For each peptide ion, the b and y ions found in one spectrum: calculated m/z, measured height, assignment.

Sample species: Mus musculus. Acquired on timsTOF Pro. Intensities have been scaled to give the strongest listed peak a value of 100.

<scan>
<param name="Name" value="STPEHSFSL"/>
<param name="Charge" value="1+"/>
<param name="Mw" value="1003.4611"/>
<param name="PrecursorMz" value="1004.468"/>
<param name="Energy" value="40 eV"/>
<masses>552.2413 590.2933 639.2733 786.3417 816.3887 873.3737</masses>
<heights>55 20 76 100 44 51</heights>
<annotation>"b5" "y5" "b6" "b7" "y7" "b8"</annotation>
</scan>

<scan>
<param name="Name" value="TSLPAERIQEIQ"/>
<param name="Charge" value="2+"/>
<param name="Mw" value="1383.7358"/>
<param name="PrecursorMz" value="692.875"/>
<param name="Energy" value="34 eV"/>
<masses>389.2031 399.2238 517.2617 630.3457 786.4468 915.4894 986.5266 996.5472 1083.5793</masses>
<heights>88 100 42 42 19 19 23 28 41</heights>
<annotation>"y3" "b4" "y4" "y5" "y6" "y7" "y8" "b9" "y9"</annotation>
</scan>

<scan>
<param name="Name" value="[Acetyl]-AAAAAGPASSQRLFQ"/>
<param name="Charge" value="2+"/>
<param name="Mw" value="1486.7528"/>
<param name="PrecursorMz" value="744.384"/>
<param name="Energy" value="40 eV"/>
<masses>327.1663 398.2034 455.2249 563.3300 691.3886 778.4206 865.4526 936.4897 1033.5425 1090.5640</masses>
<heights>57 30 27 38 21 18 100 42 81 50</heights>
<annotation>"b4" "b5" "b6" "y4" "y5" "y6" "y7" "y8" "y9" "y10"</annotation>
</scan>

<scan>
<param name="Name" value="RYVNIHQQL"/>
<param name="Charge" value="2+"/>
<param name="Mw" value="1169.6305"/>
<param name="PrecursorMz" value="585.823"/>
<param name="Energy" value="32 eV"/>
<masses>388.2191 419.2401 525.2780 533.2831 638.3621 646.3671 752.4050 783.4260 911.4846 1014.5367</masses>
<heights>50 38 74 72 55 100 19 53 41 20</heights>
<annotation>"y3" "b3" "y4" "b4" "y5" "b5" "y6" "b6" "b7" "y8"</annotation>
</scan>